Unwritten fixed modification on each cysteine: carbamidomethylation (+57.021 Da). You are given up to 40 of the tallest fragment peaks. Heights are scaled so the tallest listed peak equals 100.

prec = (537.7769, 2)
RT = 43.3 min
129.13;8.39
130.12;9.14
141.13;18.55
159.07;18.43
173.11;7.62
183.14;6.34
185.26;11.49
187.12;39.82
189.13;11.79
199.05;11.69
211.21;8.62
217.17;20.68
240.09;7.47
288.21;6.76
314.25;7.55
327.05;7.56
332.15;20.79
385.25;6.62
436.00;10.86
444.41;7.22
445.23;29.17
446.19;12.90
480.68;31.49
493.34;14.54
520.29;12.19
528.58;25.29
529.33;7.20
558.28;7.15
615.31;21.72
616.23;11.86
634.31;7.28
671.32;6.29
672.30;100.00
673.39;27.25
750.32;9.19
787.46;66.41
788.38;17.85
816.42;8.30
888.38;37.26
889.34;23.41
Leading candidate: ADTDGGLIFR[Label:13C(6)15N(4)]
Confidence in the match: 99%
Runners-up: none in contention
Modified residues: a heavy SILAC label on R10
Formula: C40[13C]6H73N9[15N]4O16
Calculated mass: 1073.5381 Da
Cleavages seen: 8 of 9
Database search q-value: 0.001
Species: Sus scrofa
Identified fragments:
m/z 185.26: y1
m/z 332.15: y2
m/z 445.23: y3
m/z 558.28: y4
m/z 615.31: y5
m/z 672.30: y6
m/z 787.46: y7
m/z 888.38: y8
m/z 187.12: b2
m/z 288.21: b3
m/z 314.25: y2-H2O
m/z 493.34: y9-H2O++
m/z 159.07: a2
m/z 528.58: parent-H2O++
m/z 673.39: y6 M+1
m/z 788.38: y7 M+1
m/z 889.34: y8 M+1

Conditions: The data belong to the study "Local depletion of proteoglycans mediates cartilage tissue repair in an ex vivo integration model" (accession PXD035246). The sample comes from Sus scrofa domesticus. Explants homogenized in Tris with inhibitors, reduced with DTT, alkylated with iodoacetamide, GuHCl resuspension, trypsin digestion, C18 SPE; nanoLC on 50 cm EASY-Spray C18, 60 min gradient, Orbitrap Fusion Lumos DDA with CID ion-trap MS2. Sample conditions: material: articular cartilage explant; medium: SILAC DMEM with 10% dialyzed FBS, heavy arginine and lysine. Protein cleavage by trypsin. Tandem mass spectra were obtained on Orbitrap Fusion Lumos by means of HCD fragmentation. Fragment masses are of low resolution, good to about 0.5 m/z.